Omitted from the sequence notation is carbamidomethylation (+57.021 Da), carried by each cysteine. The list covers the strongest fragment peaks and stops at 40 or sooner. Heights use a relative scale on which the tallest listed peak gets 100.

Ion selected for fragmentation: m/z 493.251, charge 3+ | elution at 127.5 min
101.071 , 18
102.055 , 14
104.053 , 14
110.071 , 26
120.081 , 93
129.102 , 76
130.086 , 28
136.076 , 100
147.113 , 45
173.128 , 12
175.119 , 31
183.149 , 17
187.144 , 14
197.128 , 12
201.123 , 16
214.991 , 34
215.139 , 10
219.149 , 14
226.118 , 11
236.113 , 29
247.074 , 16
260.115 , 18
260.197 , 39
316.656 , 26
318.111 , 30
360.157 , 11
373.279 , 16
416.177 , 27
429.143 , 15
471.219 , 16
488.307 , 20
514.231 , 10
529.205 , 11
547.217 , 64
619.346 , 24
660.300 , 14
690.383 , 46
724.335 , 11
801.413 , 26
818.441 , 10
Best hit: GDKDMIQAMDILK
Match confidence: almost certain
Mods: none | Explained intensity: 50% | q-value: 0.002 | Neutral mass: 1476.731 Da | Order not fixed by the main ion series: G1-D4
Marked peaks: 101.071 immonium Q, 104.053 immonium M, 129.102 y1-H2O+, 130.086 y1-NH3+, 147.113 y1+, 187.144 y3++, 260.197 y2+, 318.111 int(AMD), 360.157 int(DMI), 373.279 y3+, 416.177 b4+, 488.307 y4+, 529.205 b5-H2O+, 547.217 b5+, 619.346 y5+, 660.300 b6+, 690.383 y6+, 801.413 y7-NH3+, 818.441 y7+

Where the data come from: enzyme=trypsin.